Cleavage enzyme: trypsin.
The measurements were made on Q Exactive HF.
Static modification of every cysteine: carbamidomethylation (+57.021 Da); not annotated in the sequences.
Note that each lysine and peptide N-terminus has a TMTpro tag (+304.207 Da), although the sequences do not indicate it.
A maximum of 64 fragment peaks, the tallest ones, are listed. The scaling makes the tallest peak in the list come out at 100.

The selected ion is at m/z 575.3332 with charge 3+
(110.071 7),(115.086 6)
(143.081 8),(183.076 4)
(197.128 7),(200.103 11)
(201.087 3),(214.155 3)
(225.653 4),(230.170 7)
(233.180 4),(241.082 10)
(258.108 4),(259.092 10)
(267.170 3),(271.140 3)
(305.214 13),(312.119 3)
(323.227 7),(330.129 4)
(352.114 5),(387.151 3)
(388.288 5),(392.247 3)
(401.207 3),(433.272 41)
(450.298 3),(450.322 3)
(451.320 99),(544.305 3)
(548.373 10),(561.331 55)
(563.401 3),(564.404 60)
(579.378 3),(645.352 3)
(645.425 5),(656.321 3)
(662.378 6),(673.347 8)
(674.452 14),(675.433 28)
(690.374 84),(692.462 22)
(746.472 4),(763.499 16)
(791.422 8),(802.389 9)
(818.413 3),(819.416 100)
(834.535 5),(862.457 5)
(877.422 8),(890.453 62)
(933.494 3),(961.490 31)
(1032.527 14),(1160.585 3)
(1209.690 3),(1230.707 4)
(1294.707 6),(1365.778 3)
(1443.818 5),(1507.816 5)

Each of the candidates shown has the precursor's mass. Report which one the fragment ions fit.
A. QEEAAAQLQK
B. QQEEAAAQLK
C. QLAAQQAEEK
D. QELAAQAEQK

B.

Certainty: high, 99%
Fragment matches: 451.320 y(1), 564.404 y(2), 692.462 y(3), 763.499 y(4), 834.535 y(5), 433.272 b(1), 561.331 b(2), 690.374 b(3), 819.416 b(4), 890.453 b(5), 961.490 b(6), 1032.527 b(7), 1160.585 b(8), 674.452 y(3)-H2O, 675.433 y(3)-NH3, 746.472 y(4)-NH3, 544.305 b(2)-NH3, 673.347 b(3)-NH3, 802.389 b(4)-NH3, 662.378 a(3), 791.422 a(4), 862.457 a(5), 933.494 a(6), 115.086 int(AA-CO), 143.081 int(AA), 183.076 int(EA-H2O), 200.103 int(AQ), 201.087 int(EA), 241.082 int(EE-H2O), 258.108 int(QE), 259.092 int(EE), 271.140 int(AAQ), 312.119 int(EEA-H2O), 330.129 int(EEA), 387.151 int(QEE), 305.214 whole tag